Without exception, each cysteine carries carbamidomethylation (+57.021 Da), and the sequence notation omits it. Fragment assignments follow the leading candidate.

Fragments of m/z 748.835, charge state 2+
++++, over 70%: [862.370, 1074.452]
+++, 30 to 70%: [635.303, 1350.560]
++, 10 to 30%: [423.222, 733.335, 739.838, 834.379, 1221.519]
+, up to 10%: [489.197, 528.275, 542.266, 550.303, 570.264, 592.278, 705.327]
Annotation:
423.222  y(3)
489.197  EPDF internal
542.266  a(5)
570.264  b(5)
635.303  y(5)
739.838  p-H2O²⁺
834.379  a(7)
862.370  b(7)
1074.452  b(9)
1221.519  b(10)
1350.560  b(11)
Peptide: [Formyl]-NRDGVYEPDFEK, 40%; or something else, 60%
Measured neutral mass: 1495.655 Da

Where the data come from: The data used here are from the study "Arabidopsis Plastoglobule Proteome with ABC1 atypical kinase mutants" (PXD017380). This one is from Arabidopsis thaliana. Conditions of this sample: strain: Col-0; time: 2.5 weeks growth; medium: soil, 16 hour photoperiod. Digested with trypsin. Data were collected on Q Exactive.